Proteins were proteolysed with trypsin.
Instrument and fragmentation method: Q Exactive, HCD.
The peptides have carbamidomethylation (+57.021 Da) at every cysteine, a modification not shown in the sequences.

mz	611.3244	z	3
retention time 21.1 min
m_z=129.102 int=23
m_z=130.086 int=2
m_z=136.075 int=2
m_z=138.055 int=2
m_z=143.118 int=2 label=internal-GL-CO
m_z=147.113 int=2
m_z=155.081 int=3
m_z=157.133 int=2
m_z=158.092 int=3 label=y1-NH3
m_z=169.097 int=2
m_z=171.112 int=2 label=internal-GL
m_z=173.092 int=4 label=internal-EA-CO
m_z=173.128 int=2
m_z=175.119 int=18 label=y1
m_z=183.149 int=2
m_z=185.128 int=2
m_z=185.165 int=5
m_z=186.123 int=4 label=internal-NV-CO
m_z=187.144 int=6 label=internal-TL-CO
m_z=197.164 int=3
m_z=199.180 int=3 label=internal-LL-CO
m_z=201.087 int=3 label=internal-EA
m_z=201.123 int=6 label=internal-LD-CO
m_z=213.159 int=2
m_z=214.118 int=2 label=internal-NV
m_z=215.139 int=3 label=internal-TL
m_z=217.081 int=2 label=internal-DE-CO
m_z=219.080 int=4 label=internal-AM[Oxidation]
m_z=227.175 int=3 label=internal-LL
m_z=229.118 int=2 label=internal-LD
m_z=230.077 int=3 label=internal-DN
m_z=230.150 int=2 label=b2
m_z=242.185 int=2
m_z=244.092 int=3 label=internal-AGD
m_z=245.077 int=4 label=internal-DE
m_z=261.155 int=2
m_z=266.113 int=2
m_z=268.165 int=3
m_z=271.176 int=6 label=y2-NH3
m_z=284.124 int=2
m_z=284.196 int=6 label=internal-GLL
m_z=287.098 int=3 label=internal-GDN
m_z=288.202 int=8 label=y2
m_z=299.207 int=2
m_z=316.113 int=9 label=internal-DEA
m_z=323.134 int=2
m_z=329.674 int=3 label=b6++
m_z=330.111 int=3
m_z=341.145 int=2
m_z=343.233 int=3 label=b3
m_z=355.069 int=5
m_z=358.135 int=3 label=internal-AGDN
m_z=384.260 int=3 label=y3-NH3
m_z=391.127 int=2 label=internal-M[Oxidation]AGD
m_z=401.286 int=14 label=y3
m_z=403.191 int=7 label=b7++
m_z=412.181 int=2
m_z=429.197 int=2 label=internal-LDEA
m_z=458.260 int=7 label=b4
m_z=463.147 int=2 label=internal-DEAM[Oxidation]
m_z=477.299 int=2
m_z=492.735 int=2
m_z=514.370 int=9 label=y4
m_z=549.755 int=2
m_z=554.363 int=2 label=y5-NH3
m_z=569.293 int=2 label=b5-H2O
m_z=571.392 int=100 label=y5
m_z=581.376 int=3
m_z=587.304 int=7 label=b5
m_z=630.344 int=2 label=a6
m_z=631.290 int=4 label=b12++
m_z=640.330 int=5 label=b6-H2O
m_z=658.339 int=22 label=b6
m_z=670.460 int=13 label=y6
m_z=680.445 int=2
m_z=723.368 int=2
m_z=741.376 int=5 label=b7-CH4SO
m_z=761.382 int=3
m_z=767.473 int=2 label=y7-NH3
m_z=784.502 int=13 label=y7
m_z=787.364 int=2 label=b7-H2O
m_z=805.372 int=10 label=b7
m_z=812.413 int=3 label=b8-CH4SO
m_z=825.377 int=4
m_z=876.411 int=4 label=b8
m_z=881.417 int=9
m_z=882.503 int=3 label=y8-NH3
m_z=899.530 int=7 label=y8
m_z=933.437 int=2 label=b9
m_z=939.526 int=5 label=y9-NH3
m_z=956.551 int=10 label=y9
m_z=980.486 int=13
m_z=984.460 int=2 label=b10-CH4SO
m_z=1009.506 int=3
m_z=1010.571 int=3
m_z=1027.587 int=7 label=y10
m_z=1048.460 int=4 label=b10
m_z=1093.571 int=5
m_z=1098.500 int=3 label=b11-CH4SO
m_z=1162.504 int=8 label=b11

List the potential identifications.
  KTLDEAM[Oxidation]AGDNVGLLLR, probability 0.99

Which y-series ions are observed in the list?
y1, y2, y3, y4, y5, y6, y7, y8, y9 and y10.